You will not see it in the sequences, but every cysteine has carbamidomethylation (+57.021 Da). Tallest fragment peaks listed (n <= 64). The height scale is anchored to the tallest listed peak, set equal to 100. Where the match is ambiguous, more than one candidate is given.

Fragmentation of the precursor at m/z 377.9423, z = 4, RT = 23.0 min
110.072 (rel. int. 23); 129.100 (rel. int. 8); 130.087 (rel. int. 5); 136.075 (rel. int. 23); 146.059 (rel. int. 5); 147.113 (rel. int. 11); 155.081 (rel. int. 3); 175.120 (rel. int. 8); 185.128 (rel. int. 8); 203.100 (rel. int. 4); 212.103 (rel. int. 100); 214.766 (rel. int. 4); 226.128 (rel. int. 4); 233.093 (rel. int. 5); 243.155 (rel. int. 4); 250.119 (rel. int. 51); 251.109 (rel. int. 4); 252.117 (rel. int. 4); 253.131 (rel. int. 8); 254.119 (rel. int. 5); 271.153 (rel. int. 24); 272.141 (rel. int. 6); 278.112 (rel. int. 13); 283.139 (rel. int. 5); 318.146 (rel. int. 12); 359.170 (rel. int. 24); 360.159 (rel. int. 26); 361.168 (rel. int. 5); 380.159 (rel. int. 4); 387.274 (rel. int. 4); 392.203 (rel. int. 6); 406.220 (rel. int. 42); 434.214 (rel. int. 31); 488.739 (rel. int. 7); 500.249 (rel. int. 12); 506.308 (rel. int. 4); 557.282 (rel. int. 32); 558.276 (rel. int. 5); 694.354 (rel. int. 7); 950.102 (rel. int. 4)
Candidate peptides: {"RNYVPGQHGPNNR": "high"}
Modified residues: none
Molecular formula: C63H97N25O19
Monoisotopic mass: 1507.7393 Da
Cleavages seen: 6 of 12
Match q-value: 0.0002
Source protein: Small ribosomal subunit protein uS4 (rpsD, P66565)
Observed mass: 1507.740 Da
Order not shown by the fragments: R1-N2, P5-H8, P10-N12
What each peak is: 110.072 H immonium; 136.075 Y immonium; 175.120 y1; 243.155 a2; 271.153 b2; 272.141 y2-NH3; 283.139 int(PGQ); 406.220 a3; 434.214 b3; 488.739 y9++; 500.249 y4; 557.282 y5

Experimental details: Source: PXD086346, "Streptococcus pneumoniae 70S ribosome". Taxonomy: Streptococcus pneumoniae TIGR4. The study checks for ribosomal protein bL27 and its N-terminal processing in purified 70S ribosomes of Streptococcus pneumoniae. Ribosomes from wild-type TIGR4 are compared with those from a TIGR4 mutant lacking the Prp protease, one run each. Recorded for this sample: strain: TIGR4; material: purified 70S ribosome; extract: in-gel trypsin digest, three gel slices. Digestion of the proteins employed trypsin. The measurements were made on Q Exactive HF.